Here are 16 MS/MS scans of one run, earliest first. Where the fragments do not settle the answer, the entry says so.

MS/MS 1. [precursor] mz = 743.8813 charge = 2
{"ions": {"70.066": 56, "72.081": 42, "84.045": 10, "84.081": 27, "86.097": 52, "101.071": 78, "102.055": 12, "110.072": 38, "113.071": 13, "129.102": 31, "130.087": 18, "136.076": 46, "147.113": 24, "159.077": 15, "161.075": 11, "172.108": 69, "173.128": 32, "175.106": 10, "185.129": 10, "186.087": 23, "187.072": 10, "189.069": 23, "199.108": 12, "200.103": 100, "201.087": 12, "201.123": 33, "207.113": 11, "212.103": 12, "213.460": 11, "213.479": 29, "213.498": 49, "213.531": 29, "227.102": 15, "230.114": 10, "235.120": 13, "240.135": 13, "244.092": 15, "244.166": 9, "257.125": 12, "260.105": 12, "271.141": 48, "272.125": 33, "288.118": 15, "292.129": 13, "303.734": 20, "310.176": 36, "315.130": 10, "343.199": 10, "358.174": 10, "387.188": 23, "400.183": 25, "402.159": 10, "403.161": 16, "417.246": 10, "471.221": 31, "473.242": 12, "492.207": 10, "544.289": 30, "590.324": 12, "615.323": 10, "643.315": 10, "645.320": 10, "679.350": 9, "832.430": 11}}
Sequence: VTGEIAHYAPHYK picked at isotope +1 (very strong, 99%)
Mods: none | Bonds covered: 6 of 12 | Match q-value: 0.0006 | Organism: Fructobacillus tropaeoli | Observed mass: 1485.748 Da (M+1 peak)
Labelled peaks:
70.07,imm P
72.08,imm V
84.05,imm E-H2O
84.08,imm K-NH3
86.10,imm L/I
102.06,imm E
110.07,imm H
129.10,y1-H2O
130.09,y1-NH3
136.08,imm Y
147.11,y1
173.13,a2
201.12,b2
240.14,b3-H2O
288.12,TGE internal
310.18,y2
387.19,b4
544.29,y4
615.32,y5
643.32,y11++

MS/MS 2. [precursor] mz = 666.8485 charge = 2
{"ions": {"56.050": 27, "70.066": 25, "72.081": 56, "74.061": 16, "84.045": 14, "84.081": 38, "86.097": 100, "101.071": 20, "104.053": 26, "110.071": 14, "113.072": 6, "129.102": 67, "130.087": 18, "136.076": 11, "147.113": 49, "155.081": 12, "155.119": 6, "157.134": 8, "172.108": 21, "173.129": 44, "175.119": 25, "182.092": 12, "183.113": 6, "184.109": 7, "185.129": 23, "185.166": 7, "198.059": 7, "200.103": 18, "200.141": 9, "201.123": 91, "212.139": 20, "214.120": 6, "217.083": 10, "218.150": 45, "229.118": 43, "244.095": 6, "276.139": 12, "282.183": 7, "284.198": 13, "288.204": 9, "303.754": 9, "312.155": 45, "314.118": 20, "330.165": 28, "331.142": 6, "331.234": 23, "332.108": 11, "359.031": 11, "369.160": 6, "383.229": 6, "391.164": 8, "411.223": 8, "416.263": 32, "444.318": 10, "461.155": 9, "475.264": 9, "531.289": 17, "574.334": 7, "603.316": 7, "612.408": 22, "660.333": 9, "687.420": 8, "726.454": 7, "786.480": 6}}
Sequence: QAMM[+15.9949]QNPALLAK picked at isotope +1 (very strong, 99%)
Mods: oxidation on M4 | Bonds covered: 8 of 11 | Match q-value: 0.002 | Organism: Fructobacillus tropaeoli | Observed mass: 1331.682 Da (M+1 peak)
Labelled peaks:
70.07,imm P
84.05,imm Q-NH3
84.08,imm K-NH3
86.10,imm L/I
101.07,a1
104.05,imm M
129.10,y1-H2O
130.09,y1-NH3
147.11,y1
157.13,AL-CO internal
172.11,a2
182.09,b2-H2O
185.13,AL internal
200.10,b2
200.14,y2-H2O
201.12,y2-NH3
218.15,y2
282.18,PAL internal
314.12,b3-NH3
331.14,b3
331.23,y3
444.32,y4
461.16,b4-NH3
612.41,y6
726.45,y7

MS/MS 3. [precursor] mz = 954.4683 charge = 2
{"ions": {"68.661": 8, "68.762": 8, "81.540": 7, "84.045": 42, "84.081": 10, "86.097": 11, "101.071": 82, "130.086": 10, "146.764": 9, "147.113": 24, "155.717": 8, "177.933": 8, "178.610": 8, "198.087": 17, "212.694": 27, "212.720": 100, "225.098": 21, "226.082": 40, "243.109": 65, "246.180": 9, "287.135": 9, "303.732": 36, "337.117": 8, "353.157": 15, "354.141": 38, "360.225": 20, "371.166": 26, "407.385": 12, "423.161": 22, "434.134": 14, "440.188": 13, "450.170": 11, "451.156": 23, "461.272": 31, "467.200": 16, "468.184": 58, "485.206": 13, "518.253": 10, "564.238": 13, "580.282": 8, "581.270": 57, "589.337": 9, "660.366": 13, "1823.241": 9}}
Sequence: QNQNLATAYQDAQTNVK picked at isotope +1 (very strong, 99%)
Mods: none | Bonds covered: 9 of 16 | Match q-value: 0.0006 | Organism: Fructobacillus tropaeoli | Observed mass: 1906.922 Da (M+1 peak)
Labelled peaks:
84.05,imm Q-NH3
84.08,imm K-NH3
86.10,imm L/I
101.07,a1
130.09,y1-NH3
147.11,y1
225.10,b2-H2O
226.08,b2-NH3
243.11,b2
246.18,y2
353.16,b3-H2O
354.14,b3-NH3
360.23,y3
371.17,b3
461.27,y4
467.20,b4-H2O
468.18,b4-NH3
485.21,b4
580.28,b5-H2O
581.27,b5-NH3
589.34,y5
660.37,y6

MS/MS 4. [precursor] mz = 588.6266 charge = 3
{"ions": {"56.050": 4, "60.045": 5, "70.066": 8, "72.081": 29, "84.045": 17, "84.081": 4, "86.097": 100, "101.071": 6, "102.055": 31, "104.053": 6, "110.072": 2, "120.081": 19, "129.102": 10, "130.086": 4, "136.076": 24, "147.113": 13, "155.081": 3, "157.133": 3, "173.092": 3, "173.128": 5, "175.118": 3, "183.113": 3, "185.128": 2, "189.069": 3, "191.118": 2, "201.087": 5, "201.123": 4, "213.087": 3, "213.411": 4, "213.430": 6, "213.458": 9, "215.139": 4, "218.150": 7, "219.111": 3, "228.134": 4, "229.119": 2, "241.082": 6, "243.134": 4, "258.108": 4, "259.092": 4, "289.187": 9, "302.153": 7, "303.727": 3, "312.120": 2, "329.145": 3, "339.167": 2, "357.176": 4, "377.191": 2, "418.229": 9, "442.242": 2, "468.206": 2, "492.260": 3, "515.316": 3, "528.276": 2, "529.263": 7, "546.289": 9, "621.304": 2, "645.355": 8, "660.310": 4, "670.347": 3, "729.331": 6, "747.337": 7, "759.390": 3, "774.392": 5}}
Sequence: YGRPDASLEEVQEAAK picked at isotope +1 (very strong, 99%)
Mods: none | Bonds covered: 10 of 15 | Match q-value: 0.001 | Observed mass: 1762.858 Da (M+1 peak)
Labelled peaks:
60.05,imm S
70.07,imm P
72.08,imm V
84.05,imm E-H2O
84.08,imm K-NH3
86.10,imm L/I
101.07,imm Q
102.06,imm E
129.10,y1-H2O
130.09,y1-NH3
136.08,imm Y
147.11,y1
173.09,EA-CO internal
201.09,EA internal
201.12,y2-NH3
213.09,PD internal
215.14,LE-CO internal
218.15,y2
228.13,VQ internal
229.12,EV internal
241.08,EE-H2O internal
243.13,LE internal
258.11,QE internal
259.09,EE internal
289.19,y3
329.15,QEA internal
339.17,EVQ-H2O internal
357.18,EVQ internal
377.19,b3
418.23,y4
528.28,y5-H2O
529.26,y5-NH3
546.29,y5
645.36,y6
660.31,b6
729.33,b7-H2O
747.34,b7
774.39,y7

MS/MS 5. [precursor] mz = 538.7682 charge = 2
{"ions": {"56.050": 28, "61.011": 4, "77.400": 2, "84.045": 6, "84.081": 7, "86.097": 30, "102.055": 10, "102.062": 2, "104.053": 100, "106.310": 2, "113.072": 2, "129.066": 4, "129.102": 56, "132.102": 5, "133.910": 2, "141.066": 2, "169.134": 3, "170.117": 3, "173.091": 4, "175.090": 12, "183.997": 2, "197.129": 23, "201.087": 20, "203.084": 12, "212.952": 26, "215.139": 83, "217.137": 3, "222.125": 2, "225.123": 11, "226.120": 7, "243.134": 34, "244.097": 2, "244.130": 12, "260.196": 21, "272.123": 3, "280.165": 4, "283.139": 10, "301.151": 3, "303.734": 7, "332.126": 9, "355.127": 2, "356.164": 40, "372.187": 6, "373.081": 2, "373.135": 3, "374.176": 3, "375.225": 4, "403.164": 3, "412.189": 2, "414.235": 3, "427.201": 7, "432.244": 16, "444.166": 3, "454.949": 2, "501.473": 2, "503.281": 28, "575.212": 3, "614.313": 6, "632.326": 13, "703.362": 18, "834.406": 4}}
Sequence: ELMAEAGDKL (very strong, 99%)
Mods: none | Bonds covered: 8 of 9 | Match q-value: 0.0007 | Organism: Fructobacillus tropaeoli | Observed mass: 1075.522 Da | Cleavage: one end was not made by the enzyme
Labelled peaks:
84.05,imm E-H2O
84.08,imm K-NH3
86.10,imm L/I
102.06,a1
104.05,imm M
129.07,AG internal
132.10,y1
173.09,AE-CO internal
175.09,MA-CO internal
201.09,AE internal
203.08,MA internal
215.14,a2
225.12,b2-H2O
243.13,b2
244.13,DK internal
260.20,y2
272.12,AEA internal
301.15,GDK internal
332.13,MAE internal
356.16,b3-H2O
372.19,AGDK internal
373.14,EAGD internal
374.18,b3
375.23,y3
403.16,MAEA internal
414.24,y4-H2O
427.20,b4-H2O
432.24,y4
503.28,y5
614.31,y6-H2O
632.33,y6
703.36,y7
834.41,y8

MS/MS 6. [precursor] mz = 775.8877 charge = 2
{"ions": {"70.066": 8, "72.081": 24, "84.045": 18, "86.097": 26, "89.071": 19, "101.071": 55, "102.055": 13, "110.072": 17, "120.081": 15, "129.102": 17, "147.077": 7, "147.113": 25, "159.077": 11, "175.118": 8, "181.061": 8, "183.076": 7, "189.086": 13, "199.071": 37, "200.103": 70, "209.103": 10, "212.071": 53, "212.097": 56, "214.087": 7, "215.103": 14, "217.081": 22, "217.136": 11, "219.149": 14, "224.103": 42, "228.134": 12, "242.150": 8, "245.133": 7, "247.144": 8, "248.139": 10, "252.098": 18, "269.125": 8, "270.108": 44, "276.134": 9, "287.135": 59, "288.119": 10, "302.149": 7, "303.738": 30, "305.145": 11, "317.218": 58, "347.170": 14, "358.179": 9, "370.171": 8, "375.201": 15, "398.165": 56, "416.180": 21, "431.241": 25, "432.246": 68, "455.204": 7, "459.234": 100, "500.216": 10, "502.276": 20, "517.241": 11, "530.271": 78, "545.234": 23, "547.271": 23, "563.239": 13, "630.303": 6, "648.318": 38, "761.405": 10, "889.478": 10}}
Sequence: ESAQFVQITDN[+0.9840]GLK (very strong, 99%)
Mods: deamidation on N11 | Bonds covered: 10 of 13 | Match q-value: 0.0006 | Observed mass: 1549.761 Da
Labelled peaks:
72.08,imm V
84.05,imm E-H2O
86.10,imm L/I
101.07,imm Q
102.06,a1
120.08,imm F
129.10,y1-H2O
147.11,y1
189.09,a2
199.07,b2-H2O
217.08,b2
269.13,SAQ-H2O internal
270.11,b3-H2O
287.14,SAQ internal
288.12,b3
317.22,y3
347.17,AQF internal
375.20,QFV internal
398.17,b4-H2O
416.18,b4
432.25,y4
545.23,b5-H2O
547.27,y5
563.24,b5
630.30,y6-H2O
648.32,y6
761.41,y7

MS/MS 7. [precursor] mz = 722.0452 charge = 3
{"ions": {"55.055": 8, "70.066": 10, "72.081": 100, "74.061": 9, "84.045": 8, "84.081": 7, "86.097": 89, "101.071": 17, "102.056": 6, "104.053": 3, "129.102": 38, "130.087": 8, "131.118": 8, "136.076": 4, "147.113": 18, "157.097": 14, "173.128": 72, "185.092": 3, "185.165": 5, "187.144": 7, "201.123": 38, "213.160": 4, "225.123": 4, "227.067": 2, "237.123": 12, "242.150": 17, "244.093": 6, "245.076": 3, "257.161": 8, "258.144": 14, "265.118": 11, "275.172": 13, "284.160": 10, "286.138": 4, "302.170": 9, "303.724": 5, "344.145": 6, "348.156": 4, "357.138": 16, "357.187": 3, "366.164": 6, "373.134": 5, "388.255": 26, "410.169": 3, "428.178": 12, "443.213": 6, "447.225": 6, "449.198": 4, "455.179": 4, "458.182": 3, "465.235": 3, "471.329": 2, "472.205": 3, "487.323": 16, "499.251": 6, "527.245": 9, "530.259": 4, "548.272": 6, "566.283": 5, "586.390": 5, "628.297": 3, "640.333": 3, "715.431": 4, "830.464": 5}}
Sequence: TVTYTPSGDAVLQDEVVLQK picked at isotope +1 (very strong, 99%)
Mods: none | Bonds covered: 11 of 19 | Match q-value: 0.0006 | Organism: Fructobacillus tropaeoli | Observed mass: 2163.114 Da (M+1 peak)
Labelled peaks:
70.07,imm P
72.08,imm V
74.06,y1++
84.05,imm E-H2O
84.08,imm K-NH3
86.10,imm L/I
101.07,imm Q
102.06,imm E
129.10,y1-H2O
130.09,y1-NH3
136.08,imm Y
147.11,y1
157.10,PS-CO internal
173.13,a2
185.09,PS internal
185.17,VL-CO internal
201.12,b2
213.16,VL internal
227.07,DE-H2O internal
237.12,TY-CO internal
242.15,LQ internal
244.09,QD internal
245.08,DE internal
257.16,y2-H2O
258.14,y2-NH3
265.12,TY internal
275.17,y2
284.16,b3-H2O
286.14,TPS internal
302.17,b3
344.15,DEV internal
348.16,TYT-H2O internal
357.14,PSGD internal
366.16,TYT internal
373.13,QDE internal
388.26,y3
428.18,PSGDA internal
443.21,DEVV internal
447.23,b4-H2O
465.24,b4
472.21,QDEV internal
487.32,y4
527.25,PSGDAV internal
548.27,b5-H2O
566.28,b5
586.39,y5
715.43,y6
830.46,y7

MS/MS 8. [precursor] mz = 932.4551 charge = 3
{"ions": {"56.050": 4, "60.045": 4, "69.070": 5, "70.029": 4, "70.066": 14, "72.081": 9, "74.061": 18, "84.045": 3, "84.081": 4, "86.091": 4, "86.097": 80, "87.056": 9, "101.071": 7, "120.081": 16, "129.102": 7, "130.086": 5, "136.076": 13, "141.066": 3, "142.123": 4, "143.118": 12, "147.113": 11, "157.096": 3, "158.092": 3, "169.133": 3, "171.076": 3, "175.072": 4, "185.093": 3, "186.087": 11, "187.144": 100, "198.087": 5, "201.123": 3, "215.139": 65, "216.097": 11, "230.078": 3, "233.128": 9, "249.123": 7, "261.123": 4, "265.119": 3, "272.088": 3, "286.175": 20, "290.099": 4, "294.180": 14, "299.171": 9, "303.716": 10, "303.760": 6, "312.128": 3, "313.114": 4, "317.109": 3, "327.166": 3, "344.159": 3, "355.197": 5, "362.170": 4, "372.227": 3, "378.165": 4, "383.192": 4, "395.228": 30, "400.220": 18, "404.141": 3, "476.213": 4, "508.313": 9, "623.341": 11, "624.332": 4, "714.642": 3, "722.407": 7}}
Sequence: TIANPYTNNTISSDNTTTYVDITFK picked at isotope +1 (strong, 85%)
Mods: none | Bonds covered: 9 of 24 | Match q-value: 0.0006 | Observed mass: 2794.343 Da (M+1 peak)
Labelled peaks:
60.05,imm S
70.07,imm P
72.08,imm V
74.06,y1++
84.08,imm K-NH3
86.10,imm L/I
87.06,imm N
120.08,imm F
129.10,y1-H2O
130.09,y1-NH3
136.08,imm Y
147.11,y1
158.09,AN-CO internal
175.07,SS internal
186.09,AN internal
187.14,a2
198.09,TN-H2O internal
201.12,IS internal
215.14,b2
216.10,TN internal
230.08,DN internal
233.13,PY-CO internal
249.12,TF internal
261.12,PY internal
265.12,YT internal
272.09,SSD-H2O internal
286.18,b3
290.10,SSD internal
294.18,y2
299.17,IAN internal
317.11,SDN internal
344.16,PYT-H2O internal
362.17,PYT internal
378.17,YVD internal
383.19,b4-NH3
395.23,y3
400.22,b4
404.14,SSDN internal
476.21,NPYT internal
508.31,y4
623.34,y5
722.41,y6

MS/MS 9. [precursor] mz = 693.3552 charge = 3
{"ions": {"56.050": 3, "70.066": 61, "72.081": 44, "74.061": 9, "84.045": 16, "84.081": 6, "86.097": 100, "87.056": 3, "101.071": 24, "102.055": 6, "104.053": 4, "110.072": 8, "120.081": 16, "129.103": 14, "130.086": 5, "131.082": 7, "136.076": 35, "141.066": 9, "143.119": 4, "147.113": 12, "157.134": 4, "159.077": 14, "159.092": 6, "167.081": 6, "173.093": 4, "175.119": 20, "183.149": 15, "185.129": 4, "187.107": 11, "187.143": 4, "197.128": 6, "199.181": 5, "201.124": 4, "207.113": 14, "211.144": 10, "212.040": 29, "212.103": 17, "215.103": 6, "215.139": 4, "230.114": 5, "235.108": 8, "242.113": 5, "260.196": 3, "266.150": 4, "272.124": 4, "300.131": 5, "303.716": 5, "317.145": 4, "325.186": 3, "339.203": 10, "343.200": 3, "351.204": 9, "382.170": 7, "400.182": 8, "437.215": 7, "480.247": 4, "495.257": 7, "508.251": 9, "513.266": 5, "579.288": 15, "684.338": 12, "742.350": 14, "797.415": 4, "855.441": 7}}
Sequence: AYIEDHGGVPLQIGFEGFK picked at isotope +1 (very weak, 35%)
Observed mass: 2077.044 Da (M+1 peak)
Labelled peaks:
70.07,imm P
72.08,imm V
74.06,y1++
84.05,imm E-H2O
84.08,imm K-NH3
86.10,imm L/I
101.07,imm Q
102.06,imm E
110.07,imm H
120.08,imm F
129.10,y1-H2O
130.09,y1-NH3
136.08,imm Y
147.11,y1
183.15,PL-CO internal
197.13,VP internal
207.11,a2
211.14,PL internal
235.11,b2
339.20,PLQ internal
351.20,y3
480.25,y4
684.34,y6
797.42,y7

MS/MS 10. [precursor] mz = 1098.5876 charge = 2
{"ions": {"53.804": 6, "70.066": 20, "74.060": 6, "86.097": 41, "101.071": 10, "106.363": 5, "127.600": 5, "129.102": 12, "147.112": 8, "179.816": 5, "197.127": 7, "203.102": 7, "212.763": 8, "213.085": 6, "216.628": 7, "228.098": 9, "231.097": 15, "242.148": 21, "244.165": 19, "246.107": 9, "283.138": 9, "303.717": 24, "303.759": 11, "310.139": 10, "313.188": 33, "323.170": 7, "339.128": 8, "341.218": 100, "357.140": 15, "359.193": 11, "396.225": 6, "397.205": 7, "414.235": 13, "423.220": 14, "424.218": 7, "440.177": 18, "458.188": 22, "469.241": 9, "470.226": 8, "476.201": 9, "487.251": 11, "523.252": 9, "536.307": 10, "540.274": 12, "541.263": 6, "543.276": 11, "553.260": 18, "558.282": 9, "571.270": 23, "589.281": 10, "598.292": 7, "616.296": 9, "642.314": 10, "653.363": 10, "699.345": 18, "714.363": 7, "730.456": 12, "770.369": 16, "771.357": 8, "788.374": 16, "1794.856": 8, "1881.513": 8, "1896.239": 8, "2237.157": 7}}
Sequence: TESGTLQAIPGTPPDLLYPPK picked at isotope +1 (strong, 90%)
Mods: none | Bonds covered: 8 of 20 | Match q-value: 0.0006 | Organism: Fructobacillus tropaeoli | Observed mass: 2195.161 Da (M+1 peak)
Labelled peaks:
70.07,imm P
74.06,a1
86.10,imm L/I
101.07,imm Q
129.10,y1-H2O
147.11,y1
203.10,a2
213.09,b2-H2O
228.10,SGT-H2O internal
231.10,b2
242.15,LQ internal
244.17,y2
246.11,SGT internal
310.14,PPD internal
313.19,LQA internal
341.22,y3
357.14,b4-H2O
359.19,SGTL internal
414.24,TLQA internal
423.22,PPDL internal
458.19,b5-H2O
476.20,b5
487.25,y4-NH3
536.31,PPDLL internal
571.27,b6-H2O
589.28,b6
730.46,y6
770.37,b8-H2O
771.36,b8-NH3
788.37,b8

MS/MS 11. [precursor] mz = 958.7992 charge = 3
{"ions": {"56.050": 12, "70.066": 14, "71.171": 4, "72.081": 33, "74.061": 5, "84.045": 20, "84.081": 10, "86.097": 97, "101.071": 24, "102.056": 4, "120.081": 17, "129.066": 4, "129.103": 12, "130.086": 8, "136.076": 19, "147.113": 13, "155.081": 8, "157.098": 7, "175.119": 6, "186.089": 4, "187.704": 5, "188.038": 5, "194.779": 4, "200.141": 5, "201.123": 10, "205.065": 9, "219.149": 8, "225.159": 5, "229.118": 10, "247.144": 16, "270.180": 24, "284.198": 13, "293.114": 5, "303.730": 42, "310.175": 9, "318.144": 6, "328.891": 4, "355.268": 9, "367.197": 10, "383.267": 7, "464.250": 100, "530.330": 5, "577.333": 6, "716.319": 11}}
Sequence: VGLLFNGQGSQQAGM[+15.9949]GTDLYENLPGYK picked at isotope +1 (strong, 85%)
Mods: oxidation on M15 | Bonds covered: 9 of 26 | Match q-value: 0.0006 | Organism: Fructobacillus tropaeoli | Observed mass: 2873.376 Da (M+1 peak)
Labelled peaks:
70.07,imm P
72.08,imm V
74.06,y1++
84.05,imm E-H2O
84.08,imm K-NH3
86.10,imm L/I
101.07,imm Q
102.06,imm E
120.08,imm F
129.07,AG internal
129.10,a2
130.09,y1-NH3
136.08,imm Y
147.11,y1
155.08,PG internal
157.10,b2
186.09,GQ internal
201.12,DL-CO internal
205.07,GM[+15.9949] internal
229.12,DL internal
270.18,b3
284.20,GLL internal
293.11,YE internal
310.18,y2
318.14,PGY internal
355.27,a4
367.20,y3
383.27,b4
464.25,y4
530.33,b5
577.33,y5

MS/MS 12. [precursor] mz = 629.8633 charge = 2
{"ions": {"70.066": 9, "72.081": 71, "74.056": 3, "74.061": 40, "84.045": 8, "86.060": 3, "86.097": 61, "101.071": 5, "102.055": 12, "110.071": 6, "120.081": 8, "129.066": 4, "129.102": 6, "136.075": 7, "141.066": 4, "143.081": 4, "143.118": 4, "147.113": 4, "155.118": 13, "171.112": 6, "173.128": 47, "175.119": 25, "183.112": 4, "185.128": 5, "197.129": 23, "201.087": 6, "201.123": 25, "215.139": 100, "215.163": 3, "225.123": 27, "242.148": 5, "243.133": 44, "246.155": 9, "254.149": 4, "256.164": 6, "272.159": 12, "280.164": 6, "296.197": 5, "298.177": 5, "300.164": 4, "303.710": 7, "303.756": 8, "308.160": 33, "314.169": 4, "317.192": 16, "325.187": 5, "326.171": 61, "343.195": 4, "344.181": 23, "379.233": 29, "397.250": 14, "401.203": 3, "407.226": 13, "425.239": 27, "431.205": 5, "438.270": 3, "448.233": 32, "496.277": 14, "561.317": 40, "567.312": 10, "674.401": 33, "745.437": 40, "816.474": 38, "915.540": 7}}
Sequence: ELTVAALIMAAR (very strong, 99%)
Mods: none | Bonds covered: 10 of 11 | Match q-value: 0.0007 | Observed mass: 1257.712 Da
Labelled peaks:
72.08,imm V
74.06,imm T
84.05,imm E-H2O
86.10,imm L/I
102.06,a1
143.08,AA internal
143.12,VA-CO internal
171.11,VA internal
173.13,TV-CO internal
175.12,y1
183.11,TV-H2O internal
185.13,AL internal
201.12,TV internal
215.14,a2
225.12,b2-H2O
242.15,VAA internal
243.13,b2
246.16,y2
254.15,TVA-H2O internal
256.16,AAL internal
272.16,TVA internal
300.16,y3-NH3
317.19,y3
326.17,b3-H2O
343.20,TVAA internal
344.18,b3
425.24,b4-H2O
431.21,y4-NH3
448.23,y4
496.28,b5-H2O
561.32,y5
567.31,b6-H2O
674.40,y6
745.44,y7
816.47,y8
915.54,y9

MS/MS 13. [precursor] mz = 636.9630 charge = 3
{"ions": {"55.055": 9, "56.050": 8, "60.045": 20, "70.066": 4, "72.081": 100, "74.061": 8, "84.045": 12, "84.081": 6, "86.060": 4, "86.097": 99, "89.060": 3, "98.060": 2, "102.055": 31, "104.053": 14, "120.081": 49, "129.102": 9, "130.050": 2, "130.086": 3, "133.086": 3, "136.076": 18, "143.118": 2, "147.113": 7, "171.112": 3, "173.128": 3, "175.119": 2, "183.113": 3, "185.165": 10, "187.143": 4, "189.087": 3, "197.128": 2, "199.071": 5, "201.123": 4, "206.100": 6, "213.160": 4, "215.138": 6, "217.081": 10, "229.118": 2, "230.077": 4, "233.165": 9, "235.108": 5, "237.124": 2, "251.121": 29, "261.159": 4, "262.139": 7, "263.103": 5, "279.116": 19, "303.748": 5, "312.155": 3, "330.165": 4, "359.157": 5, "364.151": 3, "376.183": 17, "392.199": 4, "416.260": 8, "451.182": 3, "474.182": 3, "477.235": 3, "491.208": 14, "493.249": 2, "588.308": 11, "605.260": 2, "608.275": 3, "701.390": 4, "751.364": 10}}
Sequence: MFITDFSSEVLFDNDK picked at isotope +1 (very strong, 99%)
Mods: none | Bonds covered: 9 of 15 | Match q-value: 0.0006 | Observed mass: 1907.867 Da (M+1 peak)
Labelled peaks:
60.05,imm S
72.08,imm V
74.06,y1++
84.05,imm E-H2O
84.08,imm K-NH3
86.10,imm L/I
102.06,imm E
104.05,imm M
120.08,imm F
129.10,y1-H2O
130.09,y1-NH3
147.11,y1
185.17,VL-CO internal
187.14,IT-CO internal
189.09,TD-CO internal
197.13,IT-H2O internal
199.07,TD-H2O internal
201.12,EV-CO internal
213.16,VL internal
215.14,IT internal
217.08,TD internal
229.12,EV internal
230.08,DN internal
233.17,FI-CO internal
235.11,FS internal
251.12,a2
261.16,FI internal
262.14,y2
263.10,DF internal
279.12,b2
312.16,ITD-H2O internal
330.17,ITD internal
359.16,y3-NH3
364.15,TDF internal
376.18,y3
392.20,b3
451.18,TDFS internal
474.18,y4-NH3
477.24,FITD internal
491.21,y4
493.25,b4
608.28,b5
751.36,y6

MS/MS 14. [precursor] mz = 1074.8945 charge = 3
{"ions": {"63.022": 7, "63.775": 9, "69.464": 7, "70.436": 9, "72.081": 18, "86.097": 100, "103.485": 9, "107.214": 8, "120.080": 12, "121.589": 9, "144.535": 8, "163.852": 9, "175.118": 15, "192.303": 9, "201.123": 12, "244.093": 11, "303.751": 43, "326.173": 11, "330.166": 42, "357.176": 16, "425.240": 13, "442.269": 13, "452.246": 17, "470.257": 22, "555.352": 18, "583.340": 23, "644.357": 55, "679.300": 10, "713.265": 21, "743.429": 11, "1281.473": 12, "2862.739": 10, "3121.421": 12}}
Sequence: GEGLLIPEPAYGSYFASLSLADGVAVPIDTAK picked at isotope +1 (weak, 60%)
Observed mass: 3221.662 Da (M+1 peak)
Labelled peaks:
72.08,imm V
86.10,imm L/I
120.08,imm F
201.12,y2-NH3
244.09,b3
330.17,IDT internal
357.18,b4
425.24,VPID internal
452.25,b5-H2O
470.26,b5
583.34,b6
644.36,y6
743.43,y7

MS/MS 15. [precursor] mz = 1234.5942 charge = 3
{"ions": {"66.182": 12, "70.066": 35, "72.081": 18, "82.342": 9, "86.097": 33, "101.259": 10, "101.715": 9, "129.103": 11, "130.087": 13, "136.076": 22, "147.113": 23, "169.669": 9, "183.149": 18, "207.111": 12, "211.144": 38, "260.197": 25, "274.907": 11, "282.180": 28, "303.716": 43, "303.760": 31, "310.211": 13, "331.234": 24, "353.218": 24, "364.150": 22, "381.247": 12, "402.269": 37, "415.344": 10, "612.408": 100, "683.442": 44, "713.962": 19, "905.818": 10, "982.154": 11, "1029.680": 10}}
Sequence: SFEIM[+15.9949]NQADEAPLVAEYMDSIDSTETLAPIAALK picked at isotope +2 (very weak, 30%); alternatively SFEIMNQADEAPLVAEYM[+15.9949]DSIDSTETLAPIAALK picked at isotope +2 (very weak, 25%)
Localization is not certain.
Observed mass: 3700.761 Da (M+2 peak)
Labelled peaks for the first candidate:
70.07,imm P
72.08,imm V
86.10,imm L/I
129.10,y1-H2O
130.09,y1-NH3
136.08,imm Y
147.11,y1
183.15,PL-CO internal
207.11,a2
211.14,PL internal
260.20,y2
282.18,APL internal
310.21,PLV internal
331.23,y3
353.22,APIA internal
364.15,b3
381.25,APLV internal
402.27,y4
612.41,y6
683.44,y7

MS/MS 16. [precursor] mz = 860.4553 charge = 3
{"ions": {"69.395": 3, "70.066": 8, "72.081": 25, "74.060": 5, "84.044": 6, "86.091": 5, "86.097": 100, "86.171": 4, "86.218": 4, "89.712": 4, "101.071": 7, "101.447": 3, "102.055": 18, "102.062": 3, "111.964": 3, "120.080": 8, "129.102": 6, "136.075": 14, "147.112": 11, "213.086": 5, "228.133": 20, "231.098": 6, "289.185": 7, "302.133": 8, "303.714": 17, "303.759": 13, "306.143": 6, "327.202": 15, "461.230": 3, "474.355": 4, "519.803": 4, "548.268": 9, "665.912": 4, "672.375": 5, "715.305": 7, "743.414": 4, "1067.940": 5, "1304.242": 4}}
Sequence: INVVM[+15.9949]VALVTEALAAYIDQSGDAAK picked at isotope +1 (strong, 90%)
Mods: oxidation on M5 | Bonds covered: 8 of 24 | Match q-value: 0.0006 | Observed mass: 2578.344 Da (M+1 peak)
Labelled peaks:
72.08,imm V
74.06,y1++
84.04,imm E-H2O
86.10,imm L/I
101.07,imm Q
102.06,imm E
129.10,y1-H2O
136.08,imm Y
147.11,y1
213.09,TE-H2O internal
228.13,b2
231.10,TE internal
289.19,y3
302.13,TEA internal
306.14,AAY internal
327.20,b3
461.23,y5
548.27,y6
672.38,b6
743.41,b7

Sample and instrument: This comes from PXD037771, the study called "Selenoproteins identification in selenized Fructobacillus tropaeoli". Biological source: Fructobacillus tropaeoli. The study examines how the lactic acid bacterium Fructobacillus tropaeoli CRL 2034 makes selenoproteins. Cells were grown with 0 or 5 ppm selenium, and their cell-free extracts were separated by size-exclusion chromatography with selenium detection by ICP-MS. The main selenium peak was then digested and analysed by shotgun proteomics. Sample conditions: strain: CRL 2034; material: cell-free extract; medium: MRSf; time: 24 h growth; extract: size-exclusion chromatography selenium peak fraction, trypsin digest. The proteins had been digested by trypsin. These are HCD spectra acquired on Q Exactive HF.